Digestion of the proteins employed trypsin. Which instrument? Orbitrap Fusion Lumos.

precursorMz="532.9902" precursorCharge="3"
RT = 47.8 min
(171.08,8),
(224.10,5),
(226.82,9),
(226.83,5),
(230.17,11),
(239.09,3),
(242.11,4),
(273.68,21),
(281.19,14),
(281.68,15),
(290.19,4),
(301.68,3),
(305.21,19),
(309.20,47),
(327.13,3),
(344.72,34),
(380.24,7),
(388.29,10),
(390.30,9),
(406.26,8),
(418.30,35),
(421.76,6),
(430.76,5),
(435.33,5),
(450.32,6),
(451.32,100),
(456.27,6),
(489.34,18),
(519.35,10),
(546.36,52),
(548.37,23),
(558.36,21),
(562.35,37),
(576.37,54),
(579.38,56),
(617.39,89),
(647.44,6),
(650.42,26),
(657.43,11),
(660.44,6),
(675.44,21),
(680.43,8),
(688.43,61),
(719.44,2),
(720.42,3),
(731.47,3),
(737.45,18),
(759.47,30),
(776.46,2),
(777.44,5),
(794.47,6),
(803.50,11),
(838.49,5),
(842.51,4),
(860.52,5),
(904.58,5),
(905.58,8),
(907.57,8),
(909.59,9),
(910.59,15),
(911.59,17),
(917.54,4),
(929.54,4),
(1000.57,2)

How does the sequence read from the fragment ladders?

Precursor (3+) at m/z 532.9902: neutral mass 1595.949 Da.

y series, read from the C-terminus, beginning at water plus a proton (19.018):
y1 451.32: +432.30 = K(+304.21)
y2 579.38: +128.06 = Q
y3 650.42: +71.04 = A
y4 737.45: +87.03 = S
y5 838.49: +101.04 = T
From the final y ion to the full peptide (MH+): 758.47 = an unread stretch

With a proton (1.007) as the starting point, the b ladder from the N-terminus reads:
b1 418.30: +417.29 = L/I with the terminal +304.21
b2 546.36: +128.06 = Q
b3 617.39: +71.03 = A
b4 688.43: +71.04 = A
b5 759.47: +71.04 = A
b6 860.52: +101.05 = T

Calculated mass 1595.949 Da; matched peptide [TMTpro]-LQAAATSAQK[TMTpro]. The masses do not tell L from I, so that choice is not read from the ladders.

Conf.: high
Assignments:
* 451.32 = y1
* 579.38 = y2
* 290.19 = y2²⁺
* 650.42 = y3
* 737.45 = y4
* 838.49 = y5
* 418.30 = b1
* 546.36 = b2
* 617.39 = b3
* 688.43 = b4
* 759.47 = b5
* 860.52 = b6
* 562.35 = y2-NH3
* 281.68 = y2-NH3²⁺
* 719.44 = y4-H2O
* 720.42 = y4-NH3
* 842.51 = b6-H2O
* 929.54 = b7-H2O
* 1000.57 = b8-H2O
* 390.30 = a1
* 660.44 = a4
* 731.47 = a5
* 305.21 = intact tag